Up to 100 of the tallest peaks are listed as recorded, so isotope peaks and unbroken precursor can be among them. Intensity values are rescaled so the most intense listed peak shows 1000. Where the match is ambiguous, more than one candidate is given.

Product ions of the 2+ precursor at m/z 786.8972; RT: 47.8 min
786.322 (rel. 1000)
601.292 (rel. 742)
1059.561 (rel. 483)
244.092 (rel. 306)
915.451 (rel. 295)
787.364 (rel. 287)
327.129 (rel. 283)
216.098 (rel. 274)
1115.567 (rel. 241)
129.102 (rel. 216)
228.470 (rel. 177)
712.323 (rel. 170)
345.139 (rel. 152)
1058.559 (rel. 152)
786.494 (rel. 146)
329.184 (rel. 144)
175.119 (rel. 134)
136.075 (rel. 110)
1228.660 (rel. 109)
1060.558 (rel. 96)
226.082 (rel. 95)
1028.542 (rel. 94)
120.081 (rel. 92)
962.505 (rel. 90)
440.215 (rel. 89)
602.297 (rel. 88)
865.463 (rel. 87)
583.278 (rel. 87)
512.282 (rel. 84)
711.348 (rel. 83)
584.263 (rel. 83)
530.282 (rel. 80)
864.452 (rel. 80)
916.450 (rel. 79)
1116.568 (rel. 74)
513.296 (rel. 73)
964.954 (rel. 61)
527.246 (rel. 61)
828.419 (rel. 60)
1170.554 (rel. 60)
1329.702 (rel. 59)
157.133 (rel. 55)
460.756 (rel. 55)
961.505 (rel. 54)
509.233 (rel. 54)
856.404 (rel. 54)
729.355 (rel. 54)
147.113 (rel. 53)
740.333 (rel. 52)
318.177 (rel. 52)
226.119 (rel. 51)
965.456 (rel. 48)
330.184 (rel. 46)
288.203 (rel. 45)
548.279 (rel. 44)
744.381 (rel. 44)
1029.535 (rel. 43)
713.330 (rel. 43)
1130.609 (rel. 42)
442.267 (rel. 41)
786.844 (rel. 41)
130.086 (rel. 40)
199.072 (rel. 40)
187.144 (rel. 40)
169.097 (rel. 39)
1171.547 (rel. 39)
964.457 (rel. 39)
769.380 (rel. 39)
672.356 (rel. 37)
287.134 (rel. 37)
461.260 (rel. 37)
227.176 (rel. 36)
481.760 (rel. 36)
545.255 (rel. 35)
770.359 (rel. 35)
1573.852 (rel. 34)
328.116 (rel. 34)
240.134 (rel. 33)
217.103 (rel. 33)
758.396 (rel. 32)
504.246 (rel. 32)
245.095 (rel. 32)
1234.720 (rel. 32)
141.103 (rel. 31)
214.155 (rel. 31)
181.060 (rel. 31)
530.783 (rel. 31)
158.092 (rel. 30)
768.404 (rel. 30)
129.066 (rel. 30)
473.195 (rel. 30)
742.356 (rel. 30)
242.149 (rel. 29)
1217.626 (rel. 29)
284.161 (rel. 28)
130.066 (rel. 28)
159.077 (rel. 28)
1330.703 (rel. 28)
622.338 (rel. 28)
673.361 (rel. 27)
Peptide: NETLSISVQPGEGNK
Conf.: 99%
Competing matches: -
Calculated monoisotopic mass: 1571.7791 Da
Precursor error: +0.5 ppm
Protein: Structural maintenance of chromosomes protein 6 (SMC6, Q96SB8)
Neutral mass: 1571.780 Da
Fragment matches: 129.102: y1-18 | 130.086: y1-17 | 147.113: y1 | 216.098: a2 | 217.103: a2 13C | 226.082: b2-18 | 226.119: internal QP | 244.092: b2 | 245.095: b2 13C | 318.177: y3 | 327.129: b3-18 | 328.116: b3-17 | 345.139: b3 | 440.215: b4-18 | 504.246: y5 | 527.246: b5-18 | 545.255: b5 | 583.278: y6-18 | 584.263: y6-17 | 601.292: y6 | 602.297: y6 13C | 711.348: y7-18 | 712.323: y7-17 | 713.330: y7-17 13C | 729.355: y7 | 828.419: y8 | 915.451: y9 | 916.450: y9 13C | 1028.542: y10 | 1115.567: y11 | 1116.568: y11 13C | 1228.660: y12 | 1329.702: y13 | 1330.703: y13 13C
Probable second peptide in the scan: SQLLAPPPPSAPPGNK, 2+, precursor 785.93. Ions: 329.184: b3 | 442.267: b4 | 512.282: y5 | 864.452: y9 | 961.505: y10 | 1058.559: y11

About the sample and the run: Organism: Homo sapiens. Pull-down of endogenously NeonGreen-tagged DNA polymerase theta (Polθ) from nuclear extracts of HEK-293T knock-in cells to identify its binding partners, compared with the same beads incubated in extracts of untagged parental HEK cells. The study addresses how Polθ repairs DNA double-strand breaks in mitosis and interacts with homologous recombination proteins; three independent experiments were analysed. Conditions of this sample: strain: HEK-293T; material: nuclear extract; extract: mNeonGreen-Trap immunoprecipitation. The proteins underwent trypsin digestion. Fragmentation was carried out by HCD, with Orbitrap Exploris 480 as the instrument.